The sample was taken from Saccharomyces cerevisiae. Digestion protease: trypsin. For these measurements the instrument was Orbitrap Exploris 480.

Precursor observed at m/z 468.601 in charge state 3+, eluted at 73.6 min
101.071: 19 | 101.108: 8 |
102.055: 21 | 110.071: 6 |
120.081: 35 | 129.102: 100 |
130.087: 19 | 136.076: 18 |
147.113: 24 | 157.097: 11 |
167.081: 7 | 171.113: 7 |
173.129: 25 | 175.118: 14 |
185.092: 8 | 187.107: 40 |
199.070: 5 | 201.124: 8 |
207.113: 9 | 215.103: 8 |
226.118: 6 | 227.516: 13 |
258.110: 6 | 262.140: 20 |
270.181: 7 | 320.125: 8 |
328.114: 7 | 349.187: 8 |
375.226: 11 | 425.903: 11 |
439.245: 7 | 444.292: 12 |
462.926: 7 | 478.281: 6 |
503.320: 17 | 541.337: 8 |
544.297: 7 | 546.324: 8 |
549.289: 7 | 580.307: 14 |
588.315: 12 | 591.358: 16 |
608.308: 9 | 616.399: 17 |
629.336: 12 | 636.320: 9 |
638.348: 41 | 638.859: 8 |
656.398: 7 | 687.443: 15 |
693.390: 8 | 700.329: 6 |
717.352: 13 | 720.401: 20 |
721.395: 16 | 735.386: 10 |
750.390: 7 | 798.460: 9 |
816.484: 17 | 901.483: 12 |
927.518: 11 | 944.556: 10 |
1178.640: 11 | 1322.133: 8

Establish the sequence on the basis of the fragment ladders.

Precursor m/z 468.601, charge 3+, neutral mass 1402.781 Da.

From the C-terminus, the y series, with water plus one proton (19.018) as its origin:
y1 147.113: +128.095 = K
y2 262.140: +115.027 = D
y3 375.226: +113.086 = L/I
y4 503.320: +128.094 = K
y5 616.399: +113.079 = L/I
y6 687.443: +71.044 = A
y7 816.484: +129.041 = E
y8 944.556: +128.072 = Q
y10 1178.640: +234.084 = possibly A + Y, or F + S, or M(+15.99) + S
Last y ion to MH+: 225.15 = possibly K + P

b ladder, starting at 1.007 for a proton, read from the N-terminus:
b? 588.315: +587.308 = unidentified residues
b? 717.352: +129.037 = E
b? 901.483: +184.131 = possibly A + L/I

Combined: <225.15><234.084>QEALKLDK. These steps give only the mass of each gap. Each L may be isoleucine.

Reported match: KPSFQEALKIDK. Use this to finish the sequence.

The gap of 225.15 is KP, calculated 225.148.
The gap of 234.084 is SF, calculated 234.100.
Peptide mass: 1402.782 Da (calculated).

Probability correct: 0.99
Explained peaks: 129.102 = y1-H2O; 638.348 = y11^2; 120.081 = F immonium; 147.113 = y1; 102.055 = E immonium; 262.140 = y2; 101.071 = Q immonium; 130.087 = y1-NH3; 816.484 = y7; 503.320 = y4; 616.399 = y5; 687.443 = y6; 717.352 = b6; 629.336 = b11^2; 588.315 = b5; 901.483 = b8; 375.226 = y3; 425.903 = y11^3; 927.518 = y8-NH3; 157.097 = b3^2; 1178.640 = y10; 944.556 = y8; 798.460 = y7-H2O; 101.108 = a1; 462.926 = precursor-NH3^3; 700.329 = b6-NH3